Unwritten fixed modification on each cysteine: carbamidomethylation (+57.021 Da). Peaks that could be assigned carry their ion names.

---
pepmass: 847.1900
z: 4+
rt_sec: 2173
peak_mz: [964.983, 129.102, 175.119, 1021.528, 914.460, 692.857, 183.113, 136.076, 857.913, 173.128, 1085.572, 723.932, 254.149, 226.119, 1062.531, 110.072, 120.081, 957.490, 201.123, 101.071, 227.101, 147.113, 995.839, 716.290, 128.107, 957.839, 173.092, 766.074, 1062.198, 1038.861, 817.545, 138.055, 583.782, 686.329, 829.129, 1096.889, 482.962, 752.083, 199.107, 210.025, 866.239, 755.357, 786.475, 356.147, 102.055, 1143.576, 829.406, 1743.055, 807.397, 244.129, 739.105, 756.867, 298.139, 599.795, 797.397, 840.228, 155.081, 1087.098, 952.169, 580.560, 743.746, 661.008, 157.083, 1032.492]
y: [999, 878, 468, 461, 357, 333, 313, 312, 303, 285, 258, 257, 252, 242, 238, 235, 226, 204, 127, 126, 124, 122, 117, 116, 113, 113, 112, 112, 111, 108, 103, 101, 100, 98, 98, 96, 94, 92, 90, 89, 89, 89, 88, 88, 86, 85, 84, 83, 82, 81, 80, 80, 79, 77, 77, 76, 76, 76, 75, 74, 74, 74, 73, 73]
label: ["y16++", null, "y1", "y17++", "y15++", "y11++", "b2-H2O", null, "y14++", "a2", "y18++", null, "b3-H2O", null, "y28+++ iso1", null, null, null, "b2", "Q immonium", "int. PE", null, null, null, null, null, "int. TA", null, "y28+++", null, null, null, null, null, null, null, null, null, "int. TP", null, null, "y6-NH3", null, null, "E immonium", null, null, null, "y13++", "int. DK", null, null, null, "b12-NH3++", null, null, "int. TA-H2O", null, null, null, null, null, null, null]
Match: VTAEDKGTGNKNKITITNDQNRLTPEEIER at M+1, probability 0.85 or other, probability 0.15
Chemical formula: C140H238N44O53; Share of listed intensity explained: 50%; Backbone bonds with an ion: 9 of 29; From protein: Endoplasmic reticulum chaperone BiP (HSPA5, P11021); Residues: 511-540; Order taken from the database: V1-T2, A3-N12, N18-D19, Q20-E29

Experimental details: This sample is of Homo sapiens origin. Primary human peripheral blood mononuclear cells were activated inflammatorily, and some were further treated with dexamethasone to study proteome changes caused by inflammation and counter-regulation by the drug. This dataset holds the cytoplasmic protein fractions of stimulated cells from three donors, each measured in several parts with duplicate injections. Recorded for this sample: material: peripheral blood mononuclear cells; treatment: inflammatory stimulation; extract: cytoplasmic protein fraction; method: Q Exactive, shotgun LC-MS/MS. Proteolysis: trypsin. The method of fragmentation was HCD.